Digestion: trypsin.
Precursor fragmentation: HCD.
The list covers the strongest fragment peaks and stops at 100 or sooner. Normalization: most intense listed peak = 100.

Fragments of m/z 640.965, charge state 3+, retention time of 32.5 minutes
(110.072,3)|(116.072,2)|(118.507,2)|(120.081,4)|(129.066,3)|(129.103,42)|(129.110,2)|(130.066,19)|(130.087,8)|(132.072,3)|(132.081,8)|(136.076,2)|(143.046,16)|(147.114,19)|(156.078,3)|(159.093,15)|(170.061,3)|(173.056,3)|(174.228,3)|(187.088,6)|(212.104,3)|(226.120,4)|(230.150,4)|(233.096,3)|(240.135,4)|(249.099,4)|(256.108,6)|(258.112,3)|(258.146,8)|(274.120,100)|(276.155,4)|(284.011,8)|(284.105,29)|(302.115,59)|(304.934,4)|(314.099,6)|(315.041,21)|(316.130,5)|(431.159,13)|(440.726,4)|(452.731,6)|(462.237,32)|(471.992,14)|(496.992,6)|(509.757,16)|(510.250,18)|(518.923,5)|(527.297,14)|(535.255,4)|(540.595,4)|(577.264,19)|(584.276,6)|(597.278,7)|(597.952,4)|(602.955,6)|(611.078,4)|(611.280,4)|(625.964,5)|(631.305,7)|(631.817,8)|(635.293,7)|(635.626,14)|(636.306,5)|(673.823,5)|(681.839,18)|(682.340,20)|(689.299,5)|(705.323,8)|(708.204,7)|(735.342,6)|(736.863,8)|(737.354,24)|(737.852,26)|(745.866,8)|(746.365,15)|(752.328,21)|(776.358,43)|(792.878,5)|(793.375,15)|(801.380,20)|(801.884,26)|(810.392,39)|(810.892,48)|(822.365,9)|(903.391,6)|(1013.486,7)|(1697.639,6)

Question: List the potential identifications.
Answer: DWEQTKDNKAQDWEK
Probability: 99%
Competing matches: nothing close

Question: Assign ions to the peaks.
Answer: y1 +K (147.114), y2 +E (276.155), y3 +W (462.237), y4 +D (577.264), y5 +Q (705.323), y6 +A (776.358), y7^2+ +K (452.731), y8^2+ +N (509.757), y10^2+ +KD (631.305), y11^2+ +T (681.839), y12^2+ +Q (745.866), y13^2+ +E (810.392), y13^3+ (540.595), b2 +DW (302.115), b3 +E (431.159), b7 (903.391), y1-18 (129.103), y1-17 (130.087), y2-18 (258.146), y2-17^2+ (130.066), y12-18^2+ (736.863), y12-17^2+ (737.354), y13-18^2+ (801.380), y13-17^2+ (801.884), b2-18 (284.105), a2 (274.120), p-17^3+ (635.293), int TK (230.150), int EQ (258.112), int WE (316.130), imm W (159.093), p-17^3+ iso1 (635.626), y11^2+ iso1 (682.340), y12-17^2+ iso1 (737.852), y13^2+ iso1 (810.892)